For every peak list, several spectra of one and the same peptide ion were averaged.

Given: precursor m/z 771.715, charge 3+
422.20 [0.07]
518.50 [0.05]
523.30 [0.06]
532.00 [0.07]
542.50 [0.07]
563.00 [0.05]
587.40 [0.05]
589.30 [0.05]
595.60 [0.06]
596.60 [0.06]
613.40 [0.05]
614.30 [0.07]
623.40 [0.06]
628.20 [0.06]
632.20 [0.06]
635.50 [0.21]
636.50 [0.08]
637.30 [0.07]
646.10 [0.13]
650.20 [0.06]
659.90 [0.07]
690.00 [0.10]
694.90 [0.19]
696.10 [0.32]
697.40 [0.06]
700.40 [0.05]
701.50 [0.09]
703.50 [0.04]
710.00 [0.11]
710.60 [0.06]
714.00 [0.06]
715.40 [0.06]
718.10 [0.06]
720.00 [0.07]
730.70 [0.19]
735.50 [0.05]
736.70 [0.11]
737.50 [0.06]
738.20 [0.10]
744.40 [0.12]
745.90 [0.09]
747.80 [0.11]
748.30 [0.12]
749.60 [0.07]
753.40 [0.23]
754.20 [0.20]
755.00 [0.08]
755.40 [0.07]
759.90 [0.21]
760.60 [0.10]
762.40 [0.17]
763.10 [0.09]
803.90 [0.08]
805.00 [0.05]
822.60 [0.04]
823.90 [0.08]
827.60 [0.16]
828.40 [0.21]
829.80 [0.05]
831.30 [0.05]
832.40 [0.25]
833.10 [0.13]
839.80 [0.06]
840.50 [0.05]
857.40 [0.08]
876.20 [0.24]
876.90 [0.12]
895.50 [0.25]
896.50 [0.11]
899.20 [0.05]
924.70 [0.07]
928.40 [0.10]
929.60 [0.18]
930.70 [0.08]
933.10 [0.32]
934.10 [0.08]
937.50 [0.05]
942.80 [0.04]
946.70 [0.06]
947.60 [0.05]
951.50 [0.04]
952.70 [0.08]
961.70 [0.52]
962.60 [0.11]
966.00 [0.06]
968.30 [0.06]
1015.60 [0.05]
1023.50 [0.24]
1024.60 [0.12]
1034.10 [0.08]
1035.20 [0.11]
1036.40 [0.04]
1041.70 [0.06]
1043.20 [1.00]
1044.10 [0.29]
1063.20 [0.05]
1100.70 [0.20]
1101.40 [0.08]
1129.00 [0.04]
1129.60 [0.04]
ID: LDYGNSGFAHEVQFINVGAFK (99%)
Molecular formula: C107H153N27O31; Monoisotopic mass: 2312.1226 Da; Intensity explained: 42%; Protein: Pre-mRNA-splicing factor cwf11 (cwf11, O94508); Residues the ladder does not order: H10-V12, I15-V17, G18-K21
Fragment assignments: y19²⁺ = 1043.20, y18²⁺ = 961.70, y17²⁺ = 933.10, y19³⁺ = 696.10, y8 = 895.50, y15²⁺ = 832.40, y16²⁺ = 876.20, y9 = 1023.50, y6 or y18-H2O³⁺ = 635.50, y20²⁺ = 1100.70, y12²⁺ = 694.90, y13²⁺ = 730.70, b12²⁺ = 646.10, y9 iso1 = 1024.60, y7 = 748.30, y8 iso1 = 896.50, b13²⁺ = 710.00, y14²⁺ = 803.90, y4 = 422.20, b6 = 650.20

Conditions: This sample is of Schizosaccharomyces pombe origin. Fragmentation | CID. The fragment scans are low resolution (about ±0.5 m/z).